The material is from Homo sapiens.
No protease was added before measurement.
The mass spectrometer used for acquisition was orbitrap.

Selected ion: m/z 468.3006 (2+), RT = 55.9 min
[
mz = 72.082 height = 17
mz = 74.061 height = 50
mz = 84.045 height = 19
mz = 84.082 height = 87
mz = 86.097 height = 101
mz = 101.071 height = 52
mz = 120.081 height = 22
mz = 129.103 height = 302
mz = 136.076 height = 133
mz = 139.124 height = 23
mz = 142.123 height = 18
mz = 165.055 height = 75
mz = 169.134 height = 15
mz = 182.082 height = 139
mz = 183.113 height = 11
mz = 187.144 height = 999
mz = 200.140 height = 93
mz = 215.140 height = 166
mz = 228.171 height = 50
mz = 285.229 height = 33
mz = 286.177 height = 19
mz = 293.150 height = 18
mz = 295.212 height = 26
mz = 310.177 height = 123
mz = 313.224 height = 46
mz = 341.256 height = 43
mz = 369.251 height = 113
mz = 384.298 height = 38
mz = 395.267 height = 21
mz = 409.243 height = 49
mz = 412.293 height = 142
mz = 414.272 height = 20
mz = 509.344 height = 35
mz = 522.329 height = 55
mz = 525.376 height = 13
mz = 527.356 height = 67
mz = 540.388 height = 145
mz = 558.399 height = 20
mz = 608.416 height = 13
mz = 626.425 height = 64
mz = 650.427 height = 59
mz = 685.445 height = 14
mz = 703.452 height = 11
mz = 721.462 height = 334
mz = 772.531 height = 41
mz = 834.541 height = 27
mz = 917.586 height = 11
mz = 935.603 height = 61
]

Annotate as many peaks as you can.
182.082: y1, 310.177: y2, 409.243: y3, 522.329: y4, 650.427: y5, 721.462: y6, 834.541: y7, 215.140: b2, 286.177: b3, 414.272: b4, 527.356: b5, 626.425: b6, 293.150: y2-NH3, 509.344: b5-H2O, 608.416: b6-H2O, 369.251: b7-NH3 2+, 74.061: a1, 187.144: a2, 200.140: int. AK, 228.171: int. VK, 313.224: int. IAK, 341.256: int. KLV, 412.293: int. AKLV, 72.082: immonium V, 84.082: immonium K-NH3, 86.097: immonium L/I, 136.076: immonium Y

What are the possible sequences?
TIAKLVKY [0.99]